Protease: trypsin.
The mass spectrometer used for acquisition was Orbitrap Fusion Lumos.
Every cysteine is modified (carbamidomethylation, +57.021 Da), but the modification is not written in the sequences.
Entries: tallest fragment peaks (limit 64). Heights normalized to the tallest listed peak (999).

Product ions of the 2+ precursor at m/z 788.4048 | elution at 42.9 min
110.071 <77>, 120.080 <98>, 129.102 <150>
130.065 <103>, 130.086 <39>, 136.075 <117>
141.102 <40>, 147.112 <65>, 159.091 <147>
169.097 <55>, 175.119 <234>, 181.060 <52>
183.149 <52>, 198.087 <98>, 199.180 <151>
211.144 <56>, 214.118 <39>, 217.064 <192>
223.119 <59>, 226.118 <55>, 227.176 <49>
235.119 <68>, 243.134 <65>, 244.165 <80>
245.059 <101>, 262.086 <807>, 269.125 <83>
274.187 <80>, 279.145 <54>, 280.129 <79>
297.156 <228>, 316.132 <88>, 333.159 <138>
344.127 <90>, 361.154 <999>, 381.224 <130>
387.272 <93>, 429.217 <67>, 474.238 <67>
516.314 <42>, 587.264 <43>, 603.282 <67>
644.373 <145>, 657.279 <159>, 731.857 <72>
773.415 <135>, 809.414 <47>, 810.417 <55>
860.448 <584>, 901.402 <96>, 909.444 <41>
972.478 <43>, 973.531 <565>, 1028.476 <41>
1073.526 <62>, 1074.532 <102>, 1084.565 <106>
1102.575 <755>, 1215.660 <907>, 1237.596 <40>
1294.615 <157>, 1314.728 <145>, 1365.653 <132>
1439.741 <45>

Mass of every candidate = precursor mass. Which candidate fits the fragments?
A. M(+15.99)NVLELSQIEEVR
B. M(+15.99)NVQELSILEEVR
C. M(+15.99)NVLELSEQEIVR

Answer C: M(+15.99)NVLELSEQEIVR. b and y ion matches: 12 for A, 6 for B and 15 for C.

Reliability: near certain
Fragment annotation: 361.154 [b3] | 1215.660 [y10] | 262.086 [b2] | 1102.575 [y9] | 860.448 [y7] | 973.531 [y8] | 175.119 [y1] | 297.156 [b3-CH4SO] | 644.373 [y5] | 1314.728 [y11] | 333.159 [a3] | 773.415 [y6] | 1084.565 [y9-H2O] | 245.059 [b2-NH3] | 198.087 [b2-CH4SO] | 387.272 [y3] | 344.127 [b3-NH3] | 274.187 [y2] | 474.238 [b4] | 603.282 [b5] | 243.134 [internal LE] | 516.314 [y4] | 214.118 [internal NV]